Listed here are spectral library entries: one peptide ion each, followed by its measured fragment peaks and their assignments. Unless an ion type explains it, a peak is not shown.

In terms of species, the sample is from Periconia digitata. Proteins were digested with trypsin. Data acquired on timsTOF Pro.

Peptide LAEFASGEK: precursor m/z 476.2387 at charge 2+
276.148; 2 (y2) | 286.173; 1 (a3)
314.165; 2 (b3) | 333.170; 1 (y3)
348.154; 2 (AEF internal) | 420.203; 23 (y4)
467.236; 3 (p-H2O++) | 491.237; 20 (y5)
638.308; 45 (y6) | 658.304; 3 (b7-H2O)
749.342; 12 (y7-H2O) | 767.351; 97 (y7)
820.378; 7 (y8-H2O) | 838.388; 100 (y8)
Confidence: 0.99